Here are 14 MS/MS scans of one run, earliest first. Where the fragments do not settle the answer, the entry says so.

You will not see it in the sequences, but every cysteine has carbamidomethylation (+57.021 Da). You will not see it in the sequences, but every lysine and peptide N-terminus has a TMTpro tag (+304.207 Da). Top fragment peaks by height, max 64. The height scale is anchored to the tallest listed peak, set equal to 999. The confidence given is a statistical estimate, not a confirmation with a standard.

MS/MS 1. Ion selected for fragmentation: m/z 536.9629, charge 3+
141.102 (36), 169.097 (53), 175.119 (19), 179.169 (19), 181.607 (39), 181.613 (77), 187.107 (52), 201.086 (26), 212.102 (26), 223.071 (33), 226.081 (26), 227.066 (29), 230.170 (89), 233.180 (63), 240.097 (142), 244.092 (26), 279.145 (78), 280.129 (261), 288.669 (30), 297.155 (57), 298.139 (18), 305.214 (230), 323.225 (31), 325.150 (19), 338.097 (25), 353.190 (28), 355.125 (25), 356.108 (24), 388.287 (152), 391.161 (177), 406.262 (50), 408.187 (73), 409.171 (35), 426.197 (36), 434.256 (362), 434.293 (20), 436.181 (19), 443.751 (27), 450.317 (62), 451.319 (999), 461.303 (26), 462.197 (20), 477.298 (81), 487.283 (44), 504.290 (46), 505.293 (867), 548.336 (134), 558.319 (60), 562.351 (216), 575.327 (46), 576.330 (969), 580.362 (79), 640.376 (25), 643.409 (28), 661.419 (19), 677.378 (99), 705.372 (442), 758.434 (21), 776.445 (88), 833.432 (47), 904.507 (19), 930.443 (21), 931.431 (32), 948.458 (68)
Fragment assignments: {"451.319": "y1", "562.351": "y2", "661.419": "y3", "776.445": "y4", "904.507": "y5", "434.256": "b1", "505.293": "b2", "576.330": "b3", "705.372": "b4", "833.432": "b5", "948.458": "b6", "434.293": "y1-NH3", "643.409": "y3-H2O", "758.434": "y4-H2O", "443.751": "y5-H2O²⁺", "487.283": "b2-H2O", "558.319": "b3-H2O", "930.443": "b6-H2O", "931.431": "b6-NH3", "406.262": "a1", "477.298": "a2", "548.336": "a3", "677.378": "a4", "201.086": "internal AE", "244.092": "internal QD", "305.214": "whole tag"}
Candidate: EAAEQDVE(-18.01)K
Conf.: leaning, 75%

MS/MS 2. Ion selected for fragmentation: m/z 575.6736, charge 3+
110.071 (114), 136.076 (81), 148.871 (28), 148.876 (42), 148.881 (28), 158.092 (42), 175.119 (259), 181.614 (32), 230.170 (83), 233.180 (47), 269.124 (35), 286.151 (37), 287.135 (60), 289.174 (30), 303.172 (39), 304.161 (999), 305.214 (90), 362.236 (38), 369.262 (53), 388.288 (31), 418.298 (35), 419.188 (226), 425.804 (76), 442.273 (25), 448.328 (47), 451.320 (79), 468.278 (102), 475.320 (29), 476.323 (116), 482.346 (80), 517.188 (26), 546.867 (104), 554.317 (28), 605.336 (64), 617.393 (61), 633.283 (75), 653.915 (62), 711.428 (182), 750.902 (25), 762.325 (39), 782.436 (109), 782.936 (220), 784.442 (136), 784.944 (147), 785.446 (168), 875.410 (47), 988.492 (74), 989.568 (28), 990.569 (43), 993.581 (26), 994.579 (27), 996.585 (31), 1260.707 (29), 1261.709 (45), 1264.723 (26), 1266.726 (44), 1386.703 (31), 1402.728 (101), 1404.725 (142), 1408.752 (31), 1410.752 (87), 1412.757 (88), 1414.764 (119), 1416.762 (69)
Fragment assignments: {"175.119": "y1", "304.161": "y2", "419.188": "y3", "633.283": "y5", "762.325": "y6", "875.410": "y7", "988.492": "y8", "369.262": "b1²⁺", "425.804": "b2²⁺", "482.346": "b3²⁺", "546.867": "b4²⁺", "653.915": "b6²⁺", "711.428": "b7²⁺", "158.092": "y1-NH3", "286.151": "y2-H2O", "287.135": "y2-NH3", "517.188": "y4-NH3", "305.214": "whole tag"}
Candidate: KLIEVDDER
Conf.: confident, 99%
Taxon: Homo sapiens; Order not fixed by the main ion series: V5-D6

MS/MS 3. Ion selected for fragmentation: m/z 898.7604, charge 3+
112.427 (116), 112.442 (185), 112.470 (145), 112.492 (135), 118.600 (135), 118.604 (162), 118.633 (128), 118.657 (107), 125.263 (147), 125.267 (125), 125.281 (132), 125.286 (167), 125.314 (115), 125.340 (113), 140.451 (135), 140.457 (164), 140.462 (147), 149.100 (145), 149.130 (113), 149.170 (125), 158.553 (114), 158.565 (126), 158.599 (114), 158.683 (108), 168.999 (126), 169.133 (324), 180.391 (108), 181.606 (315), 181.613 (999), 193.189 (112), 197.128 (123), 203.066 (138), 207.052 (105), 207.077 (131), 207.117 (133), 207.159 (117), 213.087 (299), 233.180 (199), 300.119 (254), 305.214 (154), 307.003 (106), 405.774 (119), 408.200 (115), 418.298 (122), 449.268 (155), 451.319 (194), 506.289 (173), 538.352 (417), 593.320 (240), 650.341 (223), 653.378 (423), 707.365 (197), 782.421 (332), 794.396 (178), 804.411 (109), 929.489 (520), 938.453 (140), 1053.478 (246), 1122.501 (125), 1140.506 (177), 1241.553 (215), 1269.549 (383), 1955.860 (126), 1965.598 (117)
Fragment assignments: {"451.319": "y1", "538.352": "y2", "653.378": "y3", "782.421": "y4", "929.489": "y5", "449.268": "b2", "506.289": "b3", "593.320": "b4", "650.341": "b5", "707.365": "b6", "794.396": "b7", "938.453": "b9", "1053.478": "b10", "1140.506": "b11", "1269.549": "b12", "1122.501": "b11-H2O", "1241.553": "a12", "300.119": "internal PDS", "305.214": "whole tag"}
Candidate: GSGSGGSGSDSEPDSPVFEDSK selected as M+1
Conf.: confident, 99%
Taxon: Homo sapiens; Order not fixed by the main ion series: G1-S2, G8-S9, P13-V17

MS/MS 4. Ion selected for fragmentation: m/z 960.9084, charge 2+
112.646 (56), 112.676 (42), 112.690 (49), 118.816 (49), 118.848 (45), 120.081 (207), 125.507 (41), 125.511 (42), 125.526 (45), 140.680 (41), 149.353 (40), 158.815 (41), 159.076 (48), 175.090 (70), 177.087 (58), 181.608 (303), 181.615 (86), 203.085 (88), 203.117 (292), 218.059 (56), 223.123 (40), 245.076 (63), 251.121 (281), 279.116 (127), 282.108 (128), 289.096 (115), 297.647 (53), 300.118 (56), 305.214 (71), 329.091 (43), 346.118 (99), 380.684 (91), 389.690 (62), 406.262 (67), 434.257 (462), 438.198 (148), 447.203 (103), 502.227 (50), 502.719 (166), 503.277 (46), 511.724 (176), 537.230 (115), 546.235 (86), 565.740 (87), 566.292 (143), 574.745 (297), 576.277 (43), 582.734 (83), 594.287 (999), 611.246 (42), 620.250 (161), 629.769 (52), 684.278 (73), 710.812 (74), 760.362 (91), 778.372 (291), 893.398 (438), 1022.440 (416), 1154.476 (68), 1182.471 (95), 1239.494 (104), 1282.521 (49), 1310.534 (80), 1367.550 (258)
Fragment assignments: {"177.087": "y2", "434.257": "b1", "594.287": "b2", "778.372": "b4", "893.398": "b5", "1022.440": "b6", "1182.471": "b7", "1239.494": "b8", "1310.534": "b9", "1367.550": "b10", "159.076": "y2-H2O", "576.277": "b2-H2O", "760.362": "b4-H2O", "406.262": "a1", "566.292": "a2", "1154.476": "a7", "175.090": "internal MA-CO", "203.085": "internal MA", "218.059": "internal CG", "245.076": "internal DE", "251.121": "internal FM-CO", "279.116": "internal FM", "282.108": "internal PSD-H2O", "289.096": "internal CGA", "300.118": "internal PSD", "346.118": "internal CGAG", "120.081": "immonium F", "305.214": "whole tag"}
Candidate: ECPSDECGAGVFMAS
Conf.: confident, 99%
Taxon: Homo sapiens; Order not fixed by the main ion series: P3-S4, V11-M13, A14-S15

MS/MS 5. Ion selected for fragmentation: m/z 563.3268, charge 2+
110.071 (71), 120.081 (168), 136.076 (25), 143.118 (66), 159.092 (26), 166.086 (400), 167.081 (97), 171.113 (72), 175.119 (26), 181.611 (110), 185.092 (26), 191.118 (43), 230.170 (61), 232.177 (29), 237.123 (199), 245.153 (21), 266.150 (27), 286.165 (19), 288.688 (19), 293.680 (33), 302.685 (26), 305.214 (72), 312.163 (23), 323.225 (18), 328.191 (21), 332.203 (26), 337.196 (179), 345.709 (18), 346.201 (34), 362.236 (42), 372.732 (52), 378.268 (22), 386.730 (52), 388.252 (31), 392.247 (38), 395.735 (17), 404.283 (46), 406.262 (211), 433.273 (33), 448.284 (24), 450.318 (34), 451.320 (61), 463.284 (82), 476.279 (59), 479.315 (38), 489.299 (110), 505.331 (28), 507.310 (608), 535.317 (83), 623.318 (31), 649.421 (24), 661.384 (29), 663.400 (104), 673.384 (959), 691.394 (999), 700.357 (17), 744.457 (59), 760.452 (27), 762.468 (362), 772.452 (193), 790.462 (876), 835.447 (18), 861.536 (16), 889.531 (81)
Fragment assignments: {"166.086": "y1", "237.123": "y2", "406.262": "b1", "507.310": "b2", "691.394": "b4", "790.462": "b5", "889.531": "b6", "489.299": "b2-H2O", "673.384": "b4-H2O", "772.452": "b5-H2O", "378.268": "a1", "479.315": "a2", "663.400": "a4", "762.468": "a5", "861.536": "a6", "143.118": "internal VA-CO", "167.081": "internal PS-H2O", "171.113": "internal VA", "185.092": "internal PS", "120.081": "immonium F", "305.214": "whole tag"}
Candidate: TTPSVVAF
Conf.: confident, 99%
Taxon: Homo sapiens; Order not fixed by the main ion series: P3-S4

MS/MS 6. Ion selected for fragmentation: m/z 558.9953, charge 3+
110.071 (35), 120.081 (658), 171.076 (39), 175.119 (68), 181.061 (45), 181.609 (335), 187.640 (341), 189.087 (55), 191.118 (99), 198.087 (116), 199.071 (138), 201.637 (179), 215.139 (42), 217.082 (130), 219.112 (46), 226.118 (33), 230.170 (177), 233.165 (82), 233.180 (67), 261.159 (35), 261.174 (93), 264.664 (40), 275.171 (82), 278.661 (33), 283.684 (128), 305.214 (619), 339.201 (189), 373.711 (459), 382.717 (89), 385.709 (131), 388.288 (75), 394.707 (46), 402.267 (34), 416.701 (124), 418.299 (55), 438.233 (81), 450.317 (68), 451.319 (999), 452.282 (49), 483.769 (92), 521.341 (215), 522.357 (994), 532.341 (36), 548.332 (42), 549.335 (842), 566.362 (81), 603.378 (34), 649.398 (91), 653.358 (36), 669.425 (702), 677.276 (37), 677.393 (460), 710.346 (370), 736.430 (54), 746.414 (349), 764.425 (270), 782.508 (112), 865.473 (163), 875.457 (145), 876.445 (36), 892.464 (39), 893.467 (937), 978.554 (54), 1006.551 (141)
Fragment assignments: {"451.319": "y1", "522.357": "y2", "669.425": "y3", "782.508": "y4", "402.267": "b1", "549.335": "b2", "677.393": "b3", "764.425": "b4", "893.467": "b5", "1006.551": "b6", "746.414": "b4-H2O", "875.457": "b5-H2O", "876.445": "b5-NH3", "521.341": "a2", "649.398": "a3", "736.430": "a4", "865.473": "a5", "978.554": "a6", "189.087": "internal SE-CO", "191.118": "internal FA-CO", "199.071": "internal SE-H2O", "217.082": "internal SE", "219.112": "internal FA", "233.165": "internal IF-CO", "261.159": "internal IF", "120.081": "immonium F", "305.214": "whole tag"}
Candidate: PFQSEIFAK
Conf.: tentative, 50%
Next best: PFQSELFAK - tentative, 50%
Leucine and isoleucine cannot be told apart here.

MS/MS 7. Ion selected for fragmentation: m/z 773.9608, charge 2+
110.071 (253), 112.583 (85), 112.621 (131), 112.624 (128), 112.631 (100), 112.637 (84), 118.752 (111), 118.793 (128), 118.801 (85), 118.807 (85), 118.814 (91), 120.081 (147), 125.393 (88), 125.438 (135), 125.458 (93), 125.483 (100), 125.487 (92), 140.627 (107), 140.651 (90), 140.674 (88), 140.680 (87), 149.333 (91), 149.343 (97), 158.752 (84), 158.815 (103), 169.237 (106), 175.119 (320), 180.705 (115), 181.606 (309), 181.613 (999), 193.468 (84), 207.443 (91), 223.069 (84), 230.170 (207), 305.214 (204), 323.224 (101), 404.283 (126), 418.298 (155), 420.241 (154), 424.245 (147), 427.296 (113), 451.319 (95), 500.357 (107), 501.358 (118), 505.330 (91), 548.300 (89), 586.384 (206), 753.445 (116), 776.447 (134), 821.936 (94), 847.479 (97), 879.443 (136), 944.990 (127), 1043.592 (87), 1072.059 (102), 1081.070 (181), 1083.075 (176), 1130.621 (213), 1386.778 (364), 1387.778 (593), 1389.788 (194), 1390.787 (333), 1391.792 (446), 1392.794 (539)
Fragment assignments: {"175.119": "y1", "500.357": "y4", "418.298": "b1", "505.330": "b2", "776.447": "b5", "847.479": "b6", "305.214": "whole tag"}
Candidate: LSAAEAAEVILR
Conf.: leaning, 80%

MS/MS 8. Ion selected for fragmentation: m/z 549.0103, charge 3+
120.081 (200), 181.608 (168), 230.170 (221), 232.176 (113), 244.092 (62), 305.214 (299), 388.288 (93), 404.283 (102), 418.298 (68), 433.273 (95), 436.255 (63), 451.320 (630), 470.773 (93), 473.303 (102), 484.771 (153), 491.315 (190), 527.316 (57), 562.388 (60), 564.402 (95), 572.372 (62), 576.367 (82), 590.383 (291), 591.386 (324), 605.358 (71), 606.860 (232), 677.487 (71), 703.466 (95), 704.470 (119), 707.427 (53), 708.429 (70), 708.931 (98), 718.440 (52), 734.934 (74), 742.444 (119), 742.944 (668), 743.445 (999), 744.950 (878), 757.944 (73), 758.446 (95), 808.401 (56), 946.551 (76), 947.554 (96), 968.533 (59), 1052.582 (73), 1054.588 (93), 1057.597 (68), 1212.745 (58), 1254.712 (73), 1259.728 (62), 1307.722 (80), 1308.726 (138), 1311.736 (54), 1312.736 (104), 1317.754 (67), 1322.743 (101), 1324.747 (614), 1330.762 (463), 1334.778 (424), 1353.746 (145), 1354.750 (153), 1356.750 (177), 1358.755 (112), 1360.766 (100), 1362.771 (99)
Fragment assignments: {"451.320": "y1", "564.402": "y2", "677.487": "y3", "1212.745": "y8", "433.273": "b1", "605.358": "b3", "718.440": "b4", "968.533": "b6", "305.214": "whole tag"}
Candidate: QTALVELLK plus a sodium ion in place of a proton (+21.982 Da), site not determined
Conf.: tentative, 40%

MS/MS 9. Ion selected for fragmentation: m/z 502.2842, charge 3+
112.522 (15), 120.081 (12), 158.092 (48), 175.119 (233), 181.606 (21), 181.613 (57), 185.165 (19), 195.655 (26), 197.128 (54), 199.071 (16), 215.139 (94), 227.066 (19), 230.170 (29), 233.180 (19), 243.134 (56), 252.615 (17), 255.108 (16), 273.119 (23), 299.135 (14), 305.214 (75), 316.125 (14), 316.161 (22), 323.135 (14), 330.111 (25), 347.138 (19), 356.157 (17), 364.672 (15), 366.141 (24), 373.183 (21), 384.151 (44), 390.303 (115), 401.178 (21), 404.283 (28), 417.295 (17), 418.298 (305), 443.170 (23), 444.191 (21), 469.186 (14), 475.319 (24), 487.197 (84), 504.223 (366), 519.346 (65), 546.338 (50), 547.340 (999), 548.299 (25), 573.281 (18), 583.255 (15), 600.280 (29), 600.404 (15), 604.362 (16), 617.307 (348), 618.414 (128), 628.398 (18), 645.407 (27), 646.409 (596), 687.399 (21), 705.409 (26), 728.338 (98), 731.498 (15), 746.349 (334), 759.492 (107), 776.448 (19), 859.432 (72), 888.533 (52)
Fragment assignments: {"175.119": "y1", "373.183": "y3", "504.223": "y4", "252.615": "y4²⁺", "617.307": "y5", "746.349": "y6", "859.432": "y7", "418.298": "b1", "547.340": "b2", "646.409": "b3", "759.492": "b4", "888.533": "b5", "158.092": "y1-NH3", "273.119": "y2-NH3", "356.157": "y3-NH3", "487.197": "y4-NH3", "600.280": "y5-NH3", "728.338": "y6-H2O", "364.672": "y6-H2O²⁺", "628.398": "b3-H2O", "390.303": "a1", "519.346": "a2", "618.414": "a3", "731.498": "a4", "199.071": "internal T(-18.01)D", "215.139": "internal IE-CO", "243.134": "internal IE", "330.111": "internal MT(-18.01)D", "305.214": "whole tag"}
Candidate: IEVIEIMT(-18.01)DR
Conf.: leaning, 65%
Next best: IEVIEIMTD(-18.01)R - doubtful, 25%
The fragments leave the site open.

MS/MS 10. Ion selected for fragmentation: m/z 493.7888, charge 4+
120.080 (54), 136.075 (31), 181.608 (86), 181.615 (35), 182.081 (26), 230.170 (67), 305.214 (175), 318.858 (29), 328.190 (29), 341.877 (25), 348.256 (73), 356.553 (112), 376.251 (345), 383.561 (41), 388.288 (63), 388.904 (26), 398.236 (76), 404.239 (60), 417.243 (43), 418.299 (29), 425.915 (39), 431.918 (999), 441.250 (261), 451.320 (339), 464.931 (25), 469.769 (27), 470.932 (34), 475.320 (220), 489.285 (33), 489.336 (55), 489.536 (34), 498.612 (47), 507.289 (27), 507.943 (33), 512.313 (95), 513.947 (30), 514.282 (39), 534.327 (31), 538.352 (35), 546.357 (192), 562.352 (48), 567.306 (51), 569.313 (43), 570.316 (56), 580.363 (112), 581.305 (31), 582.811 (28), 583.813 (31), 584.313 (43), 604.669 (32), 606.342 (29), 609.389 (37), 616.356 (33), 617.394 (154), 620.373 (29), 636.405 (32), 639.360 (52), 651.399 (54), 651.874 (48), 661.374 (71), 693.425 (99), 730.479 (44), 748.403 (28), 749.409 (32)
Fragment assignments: {"451.320": "y1", "580.363": "y2", "651.399": "y3", "749.409": "y11²⁺", "376.251": "b1", "475.320": "b2", "546.357": "b3", "617.394": "b4", "730.479": "b5", "562.352": "y2-H2O", "348.256": "a1", "489.285": "parent-H2O⁴⁺", "489.536": "parent-NH3⁴⁺", "305.214": "whole tag"}
Candidate: AVAALLTIPEAEK plus a calcium ion in place of two protons (+37.947 Da), site not determined
Conf.: fairly confident, 90%
Taxon: Homo sapiens

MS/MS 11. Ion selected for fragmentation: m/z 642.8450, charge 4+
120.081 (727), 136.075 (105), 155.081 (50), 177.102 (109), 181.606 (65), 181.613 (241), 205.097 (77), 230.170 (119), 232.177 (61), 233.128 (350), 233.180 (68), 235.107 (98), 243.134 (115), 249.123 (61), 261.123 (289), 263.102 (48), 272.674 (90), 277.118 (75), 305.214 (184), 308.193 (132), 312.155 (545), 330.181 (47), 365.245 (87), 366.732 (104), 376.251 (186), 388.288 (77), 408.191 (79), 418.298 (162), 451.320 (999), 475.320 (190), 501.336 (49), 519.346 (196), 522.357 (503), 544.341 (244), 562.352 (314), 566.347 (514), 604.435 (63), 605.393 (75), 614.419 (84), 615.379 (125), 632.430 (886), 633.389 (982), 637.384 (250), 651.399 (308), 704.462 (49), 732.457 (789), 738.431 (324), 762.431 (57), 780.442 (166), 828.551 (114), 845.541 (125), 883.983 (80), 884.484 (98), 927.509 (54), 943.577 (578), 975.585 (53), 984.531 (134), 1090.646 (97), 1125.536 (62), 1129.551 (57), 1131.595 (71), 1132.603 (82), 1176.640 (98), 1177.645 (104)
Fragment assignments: {"451.320": "y1", "522.357": "y2", "651.399": "y3", "780.442": "y4", "927.509": "y5", "984.531": "y6", "1131.595": "y7", "376.251": "b1", "475.320": "b2", "562.352": "b3", "633.389": "b4", "732.457": "b5", "845.541": "b6", "1176.640": "b9", "762.431": "y4-H2O", "544.341": "b3-H2O", "615.379": "b4-H2O", "605.393": "a4", "704.462": "a5", "177.102": "internal FG-CO", "205.097": "internal FG", "233.128": "internal PY-CO", "243.134": "internal LE", "249.123": "internal FE-CO", "261.123": "internal PY", "277.118": "internal FE", "408.191": "internal PYF", "120.081": "immonium F", "136.075": "immonium Y", "305.214": "whole tag", "1132.603": "y7 13C", "1177.645": "b9 13C"}
Candidate: AVSAVLESDPYFGFEEAK selected as M+1
Conf.: confident, 99%
Taxon: Homo sapiens; Order not fixed by the main ion series: E7-D9, P10-Y11

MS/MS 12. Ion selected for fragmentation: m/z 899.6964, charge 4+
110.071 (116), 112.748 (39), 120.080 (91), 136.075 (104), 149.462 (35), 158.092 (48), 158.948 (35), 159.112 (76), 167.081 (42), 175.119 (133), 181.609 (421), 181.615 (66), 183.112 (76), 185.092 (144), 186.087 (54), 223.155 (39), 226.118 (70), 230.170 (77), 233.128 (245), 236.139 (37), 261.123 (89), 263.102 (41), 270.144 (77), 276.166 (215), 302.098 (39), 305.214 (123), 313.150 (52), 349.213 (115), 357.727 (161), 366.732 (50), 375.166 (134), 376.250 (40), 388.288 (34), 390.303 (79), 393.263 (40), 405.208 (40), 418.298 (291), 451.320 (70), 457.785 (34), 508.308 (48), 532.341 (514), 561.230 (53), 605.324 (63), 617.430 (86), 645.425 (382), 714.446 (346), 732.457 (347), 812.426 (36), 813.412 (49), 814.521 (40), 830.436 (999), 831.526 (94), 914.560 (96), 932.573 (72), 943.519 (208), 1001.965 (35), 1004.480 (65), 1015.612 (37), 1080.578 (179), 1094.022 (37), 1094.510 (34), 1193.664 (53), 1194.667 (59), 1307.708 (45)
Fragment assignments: {"175.119": "y1", "276.166": "y2", "405.208": "y3", "605.324": "y5", "830.436": "y7", "943.519": "y8", "1080.578": "y9", "1193.664": "y10", "1307.708": "y11", "1094.510": "y19²⁺", "418.298": "b1", "532.341": "b2", "645.425": "b3", "732.457": "b4", "831.526": "b5", "932.573": "b6", "158.092": "y1-NH3", "812.426": "y7-H2O", "813.412": "y7-NH3", "714.446": "b4-H2O", "914.560": "b6-H2O", "1015.612": "b7-H2O", "390.303": "a1", "617.430": "a3", "226.118": "internal PQ", "233.128": "internal PY-CO", "261.123": "internal PY", "263.102": "internal DF", "302.098": "internal N(+0.98)AD", "313.150": "internal PQS", "110.071": "immonium H", "120.080": "immonium F", "136.075": "immonium Y", "305.214": "whole tag", "1194.667": "y10 13C"}
Candidate: LNLSVTTPYN(+0.98)ADFDGDEMNLHLPQSLETR
Conf.: tentative, 50%
Next best: LNLSVTTPYNADFDGDEMNLHLPQSLETR selected as M+1 - doubtful, 35%; LNLSVTTPYNADFDGDEMN(+0.98)LHLPQSLETR - doubtful, 5%
The extra dalton could be deamidation or an isotope peak.
Taxon: Homo sapiens

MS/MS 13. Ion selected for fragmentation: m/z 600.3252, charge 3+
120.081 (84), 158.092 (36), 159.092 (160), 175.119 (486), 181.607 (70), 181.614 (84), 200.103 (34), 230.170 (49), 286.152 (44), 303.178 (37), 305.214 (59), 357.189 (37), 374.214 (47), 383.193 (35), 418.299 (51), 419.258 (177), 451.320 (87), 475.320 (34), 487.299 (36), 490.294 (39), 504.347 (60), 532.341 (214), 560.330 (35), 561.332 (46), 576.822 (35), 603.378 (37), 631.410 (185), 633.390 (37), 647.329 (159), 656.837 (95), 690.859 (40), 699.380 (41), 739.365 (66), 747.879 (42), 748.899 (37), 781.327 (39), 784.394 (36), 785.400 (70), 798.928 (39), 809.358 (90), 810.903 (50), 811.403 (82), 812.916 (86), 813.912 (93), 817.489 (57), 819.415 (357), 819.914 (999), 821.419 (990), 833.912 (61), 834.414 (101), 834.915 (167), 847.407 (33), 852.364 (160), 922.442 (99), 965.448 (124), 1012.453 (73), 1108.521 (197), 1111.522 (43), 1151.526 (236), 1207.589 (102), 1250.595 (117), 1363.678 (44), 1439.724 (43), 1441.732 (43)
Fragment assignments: {"175.119": "y1", "303.178": "y2", "374.214": "y3", "487.299": "y4", "647.329": "y5", "690.859": "y11²⁺", "419.258": "b1", "532.341": "b2", "631.410": "b3", "817.489": "b4", "158.092": "y1-NH3", "286.152": "y2-NH3", "357.189": "y3-NH3", "781.327": "y6-NH3", "852.364": "y7-NH3", "965.448": "y8-NH3", "1151.526": "y9-NH3", "1250.595": "y10-NH3", "1363.678": "y11-NH3", "504.347": "a2", "159.092": "immonium W", "305.214": "whole tag"}
Candidate: NIVWIAECIAQR and a sodium ion in place of a proton (+21.982 Da), position not fixed by the fragments
Conf.: fairly confident, 90%
Taxon: Homo sapiens

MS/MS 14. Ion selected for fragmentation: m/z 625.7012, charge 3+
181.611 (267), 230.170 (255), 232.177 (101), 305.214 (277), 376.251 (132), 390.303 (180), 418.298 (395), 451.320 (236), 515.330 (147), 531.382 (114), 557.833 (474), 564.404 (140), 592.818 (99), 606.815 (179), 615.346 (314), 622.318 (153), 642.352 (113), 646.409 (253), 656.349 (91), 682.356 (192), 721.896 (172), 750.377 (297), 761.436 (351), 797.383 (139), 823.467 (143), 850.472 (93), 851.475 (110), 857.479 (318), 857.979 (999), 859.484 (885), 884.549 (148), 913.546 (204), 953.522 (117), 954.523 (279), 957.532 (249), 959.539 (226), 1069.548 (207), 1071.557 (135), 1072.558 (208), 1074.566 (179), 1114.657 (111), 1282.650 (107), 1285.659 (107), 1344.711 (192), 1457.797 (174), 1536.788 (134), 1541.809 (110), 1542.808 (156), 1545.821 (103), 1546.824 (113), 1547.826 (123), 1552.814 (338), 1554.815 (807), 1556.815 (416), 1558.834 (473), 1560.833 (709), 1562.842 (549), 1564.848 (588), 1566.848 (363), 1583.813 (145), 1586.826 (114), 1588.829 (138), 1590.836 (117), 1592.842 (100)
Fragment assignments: no assignments
Candidate: no peptide assigned

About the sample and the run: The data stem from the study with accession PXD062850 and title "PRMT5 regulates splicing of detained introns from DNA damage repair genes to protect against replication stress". The origin of the sample is Homo sapiens. Experimental condition: material: Merkel cell carcinoma cells. The protease used was trypsin. Instrument used: Orbitrap Eclipse. Fragmentation used: HCD.